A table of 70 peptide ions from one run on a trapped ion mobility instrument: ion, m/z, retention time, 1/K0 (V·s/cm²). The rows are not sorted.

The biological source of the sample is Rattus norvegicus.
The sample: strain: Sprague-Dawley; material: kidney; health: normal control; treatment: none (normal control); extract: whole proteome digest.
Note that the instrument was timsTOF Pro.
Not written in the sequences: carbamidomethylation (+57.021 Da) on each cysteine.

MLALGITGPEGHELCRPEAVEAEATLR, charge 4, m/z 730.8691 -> 1/K0 1.003, RT 61.5 min
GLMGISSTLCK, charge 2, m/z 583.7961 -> 1/K0 0.904, RT 43.8 min
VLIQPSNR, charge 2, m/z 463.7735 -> 1/K0 0.842, RT 16.8 min
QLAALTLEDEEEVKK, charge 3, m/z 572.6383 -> 1/K0 0.891, RT 40.8 min
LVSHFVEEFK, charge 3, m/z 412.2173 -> 1/K0 0.819, RT 38.6 min
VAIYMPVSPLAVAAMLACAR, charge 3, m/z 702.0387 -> 1/K0 1.014, RT 87.7 min
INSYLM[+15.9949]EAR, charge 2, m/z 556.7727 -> 1/K0 0.904, RT 19.1 min
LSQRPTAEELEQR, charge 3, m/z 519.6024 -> 1/K0 0.812, RT 16.4 min
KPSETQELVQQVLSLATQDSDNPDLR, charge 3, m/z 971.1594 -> 1/K0 1.031, RT 80.4 min
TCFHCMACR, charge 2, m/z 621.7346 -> 1/K0 0.950, RT 11.2 min
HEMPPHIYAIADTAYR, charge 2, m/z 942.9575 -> 1/K0 1.153, RT 40.6 min
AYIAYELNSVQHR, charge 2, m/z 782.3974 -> 1/K0 1.101, RT 38.0 min
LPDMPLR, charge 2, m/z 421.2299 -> 1/K0 0.799, RT 39.9 min
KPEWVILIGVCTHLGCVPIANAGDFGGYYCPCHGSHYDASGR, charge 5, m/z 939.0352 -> 1/K0 1.105, RT 78.1 min
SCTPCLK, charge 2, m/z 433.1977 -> 1/K0 0.811, RT 11.0 min
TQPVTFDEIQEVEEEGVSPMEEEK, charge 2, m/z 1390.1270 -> 1/K0 1.359, RT 73.8 min
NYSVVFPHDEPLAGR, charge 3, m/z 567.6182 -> 1/K0 0.828, RT 47.9 min
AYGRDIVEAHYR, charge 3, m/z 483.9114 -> 1/K0 0.828, RT 17.9 min
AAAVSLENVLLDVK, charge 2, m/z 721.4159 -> 1/K0 1.066, RT 78.4 min
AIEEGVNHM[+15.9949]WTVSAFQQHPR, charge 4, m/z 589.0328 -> 1/K0 0.893, RT 41.2 min
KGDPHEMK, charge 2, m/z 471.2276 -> 1/K0 0.810, RT 4.1 min
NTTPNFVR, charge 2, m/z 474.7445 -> 1/K0 0.828, RT 19.9 min
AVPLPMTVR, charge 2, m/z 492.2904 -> 1/K0 0.831, RT 46.7 min
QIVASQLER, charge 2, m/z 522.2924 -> 1/K0 0.885, RT 22.7 min
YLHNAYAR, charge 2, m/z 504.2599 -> 1/K0 0.898, RT 8.7 min
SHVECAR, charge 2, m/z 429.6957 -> 1/K0 0.788, RT 4.6 min
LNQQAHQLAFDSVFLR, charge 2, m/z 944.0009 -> 1/K0 1.189, RT 63.0 min
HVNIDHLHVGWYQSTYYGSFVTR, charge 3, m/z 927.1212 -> 1/K0 1.056, RT 58.8 min
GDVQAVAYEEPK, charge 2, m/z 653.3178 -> 1/K0 1.026, RT 23.1 min
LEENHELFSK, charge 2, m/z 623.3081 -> 1/K0 0.940, RT 20.3 min
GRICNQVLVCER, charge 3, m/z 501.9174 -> 1/K0 0.804, RT 20.6 min
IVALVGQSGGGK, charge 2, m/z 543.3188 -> 1/K0 0.895, RT 25.4 min
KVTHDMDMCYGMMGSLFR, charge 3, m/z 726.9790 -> 1/K0 0.910, RT 62.3 min
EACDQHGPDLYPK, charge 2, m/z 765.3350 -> 1/K0 1.029, RT 17.0 min
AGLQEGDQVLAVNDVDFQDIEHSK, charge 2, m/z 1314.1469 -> 1/K0 1.351, RT 64.7 min
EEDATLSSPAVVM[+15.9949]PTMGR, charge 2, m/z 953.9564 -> 1/K0 1.130, RT 58.4 min
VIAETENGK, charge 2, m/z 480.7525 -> 1/K0 0.829, RT 8.4 min
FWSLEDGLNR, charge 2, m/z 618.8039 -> 1/K0 0.939, RT 61.6 min
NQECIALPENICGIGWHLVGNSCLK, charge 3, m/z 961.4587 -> 1/K0 1.061, RT 78.5 min
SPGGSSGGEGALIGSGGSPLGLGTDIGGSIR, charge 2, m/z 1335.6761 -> 1/K0 1.354, RT 73.0 min
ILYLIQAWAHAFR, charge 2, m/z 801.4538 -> 1/K0 1.145, RT 80.6 min
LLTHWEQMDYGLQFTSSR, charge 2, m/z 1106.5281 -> 1/K0 1.247, RT 66.7 min
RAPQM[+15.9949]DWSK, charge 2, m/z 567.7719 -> 1/K0 0.905, RT 8.5 min
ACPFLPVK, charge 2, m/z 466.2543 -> 1/K0 0.804, RT 42.2 min
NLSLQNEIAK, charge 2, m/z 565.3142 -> 1/K0 0.935, RT 34.5 min
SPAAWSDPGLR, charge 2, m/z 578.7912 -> 1/K0 0.962, RT 39.2 min
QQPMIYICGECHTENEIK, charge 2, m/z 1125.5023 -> 1/K0 1.302, RT 41.1 min
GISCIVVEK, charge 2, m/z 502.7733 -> 1/K0 0.847, RT 30.9 min
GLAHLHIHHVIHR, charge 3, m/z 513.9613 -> 1/K0 0.824, RT 9.4 min
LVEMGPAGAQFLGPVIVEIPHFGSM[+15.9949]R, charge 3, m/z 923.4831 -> 1/K0 1.214, RT 80.6 min
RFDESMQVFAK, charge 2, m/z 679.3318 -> 1/K0 1.018, RT 38.0 min
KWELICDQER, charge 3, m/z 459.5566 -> 1/K0 0.768, RT 33.5 min
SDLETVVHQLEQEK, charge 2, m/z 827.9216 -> 1/K0 1.128, RT 62.0 min
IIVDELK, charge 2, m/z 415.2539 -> 1/K0 0.804, RT 34.8 min
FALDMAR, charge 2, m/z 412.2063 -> 1/K0 0.790, RT 39.4 min
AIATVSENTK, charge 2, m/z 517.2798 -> 1/K0 0.867, RT 11.1 min
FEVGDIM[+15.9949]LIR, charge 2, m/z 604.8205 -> 1/K0 0.917, RT 68.5 min
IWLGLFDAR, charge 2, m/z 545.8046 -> 1/K0 0.900, RT 79.1 min
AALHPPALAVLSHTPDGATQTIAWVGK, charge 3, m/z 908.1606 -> 1/K0 1.050, RT 70.7 min
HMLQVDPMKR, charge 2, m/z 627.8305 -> 1/K0 0.974, RT 20.0 min
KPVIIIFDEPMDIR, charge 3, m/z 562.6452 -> 1/K0 0.866, RT 73.2 min
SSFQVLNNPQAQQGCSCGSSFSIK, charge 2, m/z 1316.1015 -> 1/K0 1.338, RT 53.6 min
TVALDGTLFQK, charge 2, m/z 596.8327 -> 1/K0 0.929, RT 53.0 min
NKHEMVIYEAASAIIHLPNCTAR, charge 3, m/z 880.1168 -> 1/K0 1.110, RT 69.8 min
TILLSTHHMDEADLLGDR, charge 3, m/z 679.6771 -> 1/K0 0.937, RT 51.5 min
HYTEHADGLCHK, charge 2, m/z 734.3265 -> 1/K0 1.030, RT 6.5 min
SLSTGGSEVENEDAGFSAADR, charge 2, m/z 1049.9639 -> 1/K0 1.174, RT 32.9 min
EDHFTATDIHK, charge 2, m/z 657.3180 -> 1/K0 0.975, RT 12.2 min
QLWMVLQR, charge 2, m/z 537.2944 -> 1/K0 0.881, RT 62.1 min
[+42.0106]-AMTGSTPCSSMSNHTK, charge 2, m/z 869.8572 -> 1/K0 1.118, RT 19.3 min